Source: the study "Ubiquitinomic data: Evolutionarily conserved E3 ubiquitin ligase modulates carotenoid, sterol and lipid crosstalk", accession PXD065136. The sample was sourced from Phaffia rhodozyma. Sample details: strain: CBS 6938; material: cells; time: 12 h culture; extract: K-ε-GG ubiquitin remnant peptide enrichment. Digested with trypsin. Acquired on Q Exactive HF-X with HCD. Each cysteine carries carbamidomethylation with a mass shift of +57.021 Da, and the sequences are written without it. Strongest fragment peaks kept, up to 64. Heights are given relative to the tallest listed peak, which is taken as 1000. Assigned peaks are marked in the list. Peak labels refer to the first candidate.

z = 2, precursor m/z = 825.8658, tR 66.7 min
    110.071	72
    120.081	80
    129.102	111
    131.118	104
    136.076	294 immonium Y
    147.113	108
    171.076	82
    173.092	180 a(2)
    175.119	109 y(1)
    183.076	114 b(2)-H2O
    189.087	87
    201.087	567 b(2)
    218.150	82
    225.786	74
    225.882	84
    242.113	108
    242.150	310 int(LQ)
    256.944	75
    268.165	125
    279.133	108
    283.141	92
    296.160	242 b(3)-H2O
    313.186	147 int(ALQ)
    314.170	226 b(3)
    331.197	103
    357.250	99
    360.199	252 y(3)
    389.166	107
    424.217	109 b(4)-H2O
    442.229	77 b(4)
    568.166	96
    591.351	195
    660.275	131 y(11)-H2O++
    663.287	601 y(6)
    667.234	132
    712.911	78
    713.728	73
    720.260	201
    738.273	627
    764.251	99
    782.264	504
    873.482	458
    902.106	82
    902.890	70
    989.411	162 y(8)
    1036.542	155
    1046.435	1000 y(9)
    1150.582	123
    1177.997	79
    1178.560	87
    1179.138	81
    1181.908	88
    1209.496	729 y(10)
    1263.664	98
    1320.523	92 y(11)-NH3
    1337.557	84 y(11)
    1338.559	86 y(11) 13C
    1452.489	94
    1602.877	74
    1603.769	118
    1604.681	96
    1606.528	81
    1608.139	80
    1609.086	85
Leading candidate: EALQYGYYGMDNAR
How sure: firm
PTMs: none
Chemical formula: C72H103N19O24S
Precursor error: +1.6 ppm
Share of listed intensity explained: 49%
Bond coverage: 8 of 13
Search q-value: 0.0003
Source protein: leucine--tRNA ligase (A0A0F7SJW3)
Residues: 852-865
Neutral mass: 1649.717 Da